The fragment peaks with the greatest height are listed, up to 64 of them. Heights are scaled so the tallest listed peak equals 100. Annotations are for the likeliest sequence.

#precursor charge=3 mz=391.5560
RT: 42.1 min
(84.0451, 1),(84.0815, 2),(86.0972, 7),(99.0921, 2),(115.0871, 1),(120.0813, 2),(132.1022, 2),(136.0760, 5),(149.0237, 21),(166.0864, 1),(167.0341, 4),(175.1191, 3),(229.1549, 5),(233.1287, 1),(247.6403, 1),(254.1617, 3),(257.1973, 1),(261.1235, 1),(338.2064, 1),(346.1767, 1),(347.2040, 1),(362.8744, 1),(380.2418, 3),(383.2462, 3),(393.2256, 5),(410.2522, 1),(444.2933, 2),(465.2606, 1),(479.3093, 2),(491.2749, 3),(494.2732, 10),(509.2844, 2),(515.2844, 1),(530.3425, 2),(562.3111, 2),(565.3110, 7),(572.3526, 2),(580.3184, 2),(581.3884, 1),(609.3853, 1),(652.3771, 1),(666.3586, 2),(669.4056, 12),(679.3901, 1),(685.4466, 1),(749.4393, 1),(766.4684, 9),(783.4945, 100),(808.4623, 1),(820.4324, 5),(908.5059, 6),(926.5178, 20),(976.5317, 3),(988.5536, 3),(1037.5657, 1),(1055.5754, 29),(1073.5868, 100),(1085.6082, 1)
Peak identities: 166.0864 [y1 +F], 393.2256 [y3 +AR], 494.2732 [y4 +T], 247.6403 [y4(2+)], 565.3110 [y5 +A], 666.3586 [y6 +T], 820.4324 [y8 +GP], 976.5317 [y9 +R], 1073.5868 [y10 +P], 410.2522 [b4], 679.3901 [b7 +PTA], 1055.5754 [y10-H2O], 254.1617 [internal PR], 509.2844 [internal PRGPT], 580.3184 [internal PRGPTA], 120.0813 [immonium F]
Matches: {"VPRGPTATARF": 0.99}
Mods: none; Formula: C52H85N17O14; Error: -0.0 ppm; Intensity explained: 42%; Cleavages seen: 9 of 10

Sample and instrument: Organism: Homo sapiens. The sample: material: lung tumor tissue; clinical group: non-small cell lung carcinoma; extract: MHC class I immunoprecipitation (W6/32), eluted peptides. Undigested sample; no protease applied. For these measurements the instrument was orbitrap.